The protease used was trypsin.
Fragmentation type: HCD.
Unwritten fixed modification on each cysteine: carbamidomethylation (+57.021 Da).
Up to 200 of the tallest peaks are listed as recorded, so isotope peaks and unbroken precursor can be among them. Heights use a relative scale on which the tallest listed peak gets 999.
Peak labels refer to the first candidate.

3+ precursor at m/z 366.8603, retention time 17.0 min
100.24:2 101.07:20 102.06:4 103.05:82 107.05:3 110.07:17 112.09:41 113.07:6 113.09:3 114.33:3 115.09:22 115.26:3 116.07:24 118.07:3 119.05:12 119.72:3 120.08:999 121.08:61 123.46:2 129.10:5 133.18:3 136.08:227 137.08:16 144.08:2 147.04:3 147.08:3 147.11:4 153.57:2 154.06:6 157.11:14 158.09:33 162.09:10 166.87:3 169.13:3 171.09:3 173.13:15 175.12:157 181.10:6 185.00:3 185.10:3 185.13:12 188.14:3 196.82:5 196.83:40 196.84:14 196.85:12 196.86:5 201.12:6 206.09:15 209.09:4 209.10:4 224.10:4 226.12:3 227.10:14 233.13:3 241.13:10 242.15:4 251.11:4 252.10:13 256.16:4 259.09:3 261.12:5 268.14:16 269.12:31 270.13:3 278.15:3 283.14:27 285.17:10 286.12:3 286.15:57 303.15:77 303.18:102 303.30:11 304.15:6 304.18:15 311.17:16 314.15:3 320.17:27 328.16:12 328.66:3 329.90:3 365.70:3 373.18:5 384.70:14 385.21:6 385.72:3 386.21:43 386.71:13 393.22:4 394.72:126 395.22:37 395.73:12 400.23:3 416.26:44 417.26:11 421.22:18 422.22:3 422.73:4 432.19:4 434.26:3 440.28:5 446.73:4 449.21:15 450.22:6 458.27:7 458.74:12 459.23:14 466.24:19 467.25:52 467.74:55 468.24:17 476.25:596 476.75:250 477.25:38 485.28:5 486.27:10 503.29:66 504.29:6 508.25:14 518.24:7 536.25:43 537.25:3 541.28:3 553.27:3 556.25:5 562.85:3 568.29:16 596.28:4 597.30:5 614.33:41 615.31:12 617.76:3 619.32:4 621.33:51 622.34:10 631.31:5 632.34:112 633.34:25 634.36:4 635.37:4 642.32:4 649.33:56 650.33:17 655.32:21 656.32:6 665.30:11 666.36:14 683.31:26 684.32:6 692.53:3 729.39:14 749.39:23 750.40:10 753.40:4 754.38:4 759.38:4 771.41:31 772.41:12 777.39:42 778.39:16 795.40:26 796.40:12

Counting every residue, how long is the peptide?
Length: 8 residues.

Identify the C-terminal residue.
Arginine, i.e. R.

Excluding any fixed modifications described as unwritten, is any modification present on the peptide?
No reportable modification.

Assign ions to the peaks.
175.12 y1; 303.18 y2; 416.26 y3; 503.29 y4; 632.34 y5; 394.72 y6++; 476.25 y7++; 596.28 b4; 683.31 b5; 157.11 y1-H2O; 158.09 y1-NH3; 285.17 y2-H2O; 286.15 y2-NH3; 485.28 y4-H2O; 486.27 y4-NH3; 614.33 y5-H2O; 615.31 y5-NH3; 771.41 y6-NH3; 385.72 y6-H2O++; 386.21 y6-NH3++; 467.74 y7-NH3++; 665.30 b5-H2O; 283.14 a2; 568.29 a4; 655.32 a5; 173.13 internal-SL-CO; 201.12 internal-SL; 242.15 internal-LQ; 320.17 internal-YR; 373.18 internal-RES; 449.21 internal-YRE; 536.25 internal-YRES; 101.07 Imm-Q; 102.06 Imm-E; 112.09 Imm-R-NH3; 120.08 Imm-F; 136.08 Imm-Y; 113.09 Imm-R-NH3 isotope; 121.08 Imm-F isotope; 137.08 Imm-Y isotope; 304.18 y2 isotope; 386.71 y6-NH3++ isotope; 395.22 y6++ isotope; 395.73 y6++ 2nd isotope; 417.26 y3 isotope; 450.22 internal-YRE isotope; 468.24 y7-NH3++ isotope; 476.75 y7++ isotope; 477.25 y7++ 2nd isotope; 504.29 y4 isotope; 537.25 internal-YRES isotope; 633.34 y5 isotope; 656.32 a5 isotope; 684.32 b5 isotope; 772.41 y6-NH3 isotope

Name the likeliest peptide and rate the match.
FYRESLQR (prob. 99%)

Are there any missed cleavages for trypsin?
Number missed: 1, directly after R3.